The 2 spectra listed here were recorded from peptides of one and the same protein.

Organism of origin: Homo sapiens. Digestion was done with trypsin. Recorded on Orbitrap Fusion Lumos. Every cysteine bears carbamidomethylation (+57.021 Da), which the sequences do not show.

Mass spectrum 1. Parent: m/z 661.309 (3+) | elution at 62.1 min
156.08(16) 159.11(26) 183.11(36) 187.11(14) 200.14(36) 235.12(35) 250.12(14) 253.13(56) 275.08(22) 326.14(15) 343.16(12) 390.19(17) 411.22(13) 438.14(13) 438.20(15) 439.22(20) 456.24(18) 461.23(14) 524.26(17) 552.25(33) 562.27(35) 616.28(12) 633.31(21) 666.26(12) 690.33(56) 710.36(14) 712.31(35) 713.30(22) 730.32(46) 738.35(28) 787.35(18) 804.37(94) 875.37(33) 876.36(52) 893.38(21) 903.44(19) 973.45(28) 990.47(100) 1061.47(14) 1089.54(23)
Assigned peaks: 156.08: y1, 253.13: y2, 390.19: y3, 461.23: y4, 562.27: y5, 633.31: y6, 690.33: y7, 804.37: y8, 903.44: y9, 990.47: y10, 1089.54: y11, 343.16: b3, 456.24: b4, 616.28: b5, 730.32: b6, 893.38: b7, 235.12: y2-H2O, 787.35: y8-NH3, 973.45: y10-NH3, 326.14: b3-NH3, 439.22: b4-NH3, 712.31: b6-H2O, 875.37: b7-H2O, 876.36: b7-NH3, 1061.47: b9-H2O, 200.14: a2, 159.11: int VS-CO, 187.11: int VS, 275.08: int CN, 438.14: int CNY
Call: QVDLCNYVSVNGATAHPH
ID confidence: 99%

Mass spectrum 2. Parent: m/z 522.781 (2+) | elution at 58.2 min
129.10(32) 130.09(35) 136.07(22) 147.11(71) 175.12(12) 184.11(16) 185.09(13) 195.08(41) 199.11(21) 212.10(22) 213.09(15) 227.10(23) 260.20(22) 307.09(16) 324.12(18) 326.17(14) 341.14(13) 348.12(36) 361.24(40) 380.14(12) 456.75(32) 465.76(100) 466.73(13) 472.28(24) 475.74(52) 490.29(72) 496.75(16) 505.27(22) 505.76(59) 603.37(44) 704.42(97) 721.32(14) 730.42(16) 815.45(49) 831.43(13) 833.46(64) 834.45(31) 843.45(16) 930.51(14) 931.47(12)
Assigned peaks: 147.11: y1, 260.20: y2, 361.24: y3, 490.29: y4, 603.37: y5, 704.42: y6, 833.46: y7, 930.51: y8, 465.76: y8(2+), 212.10: b2, 341.14: b3, 129.10: y1-H2O, 130.09: y1-NH3, 472.28: y4-H2O, 815.45: y7-H2O, 456.75: y8-H2O(2+), 195.08: b2-NH3, 324.12: b3-NH3, 184.11: a2, 199.11: int PE-CO, 227.10: int PE
Call: NPETLETIK
ID confidence: 99%

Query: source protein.
Retinoid isomerohydrolase (RPE65, Q16518).

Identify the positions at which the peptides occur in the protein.
NPETLETIK (156-164), QVDLCNYVSVNGATAHPH (165-182).

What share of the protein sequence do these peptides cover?
In residues: 27 of 533, or 5%.